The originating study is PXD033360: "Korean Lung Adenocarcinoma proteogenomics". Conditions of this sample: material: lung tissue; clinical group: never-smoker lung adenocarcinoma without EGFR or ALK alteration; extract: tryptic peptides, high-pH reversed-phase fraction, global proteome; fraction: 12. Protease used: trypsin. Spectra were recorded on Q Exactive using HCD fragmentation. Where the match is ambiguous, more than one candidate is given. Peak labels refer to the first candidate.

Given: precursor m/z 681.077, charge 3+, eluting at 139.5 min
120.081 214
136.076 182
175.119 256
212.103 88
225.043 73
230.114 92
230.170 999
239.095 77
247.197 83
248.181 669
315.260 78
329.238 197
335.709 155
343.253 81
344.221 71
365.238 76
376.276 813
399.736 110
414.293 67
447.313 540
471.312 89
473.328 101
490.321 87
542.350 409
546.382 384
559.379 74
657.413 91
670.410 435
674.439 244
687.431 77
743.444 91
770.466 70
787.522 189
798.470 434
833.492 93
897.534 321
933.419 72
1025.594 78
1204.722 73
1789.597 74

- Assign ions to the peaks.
  - 376.276: y1
- 447.313: y2
- 546.382: y3
- 674.439: y4
- 787.522: y5
- 343.253: b1
- 414.293: b2
- 471.312: b3
- 542.350: b4
- 670.410: b5
- 798.470: b6
- 897.534: b7
- 1025.594: b8
- 657.413: y4-NH3
- 315.260: a1
- 212.103: int QT-H2O
- 230.114: int QT
- 230.170: intact tag

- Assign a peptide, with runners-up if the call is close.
  1) (tmt)-LAGAQQVQTQIQVAK(tmt) (0.99)

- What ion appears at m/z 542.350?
  Peak m/z 542.350 -> b4: the first 4 residues (LAGA), charge 1+.

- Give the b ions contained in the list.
  b1, b2, b3, b4, b5, b6, b7 and b8.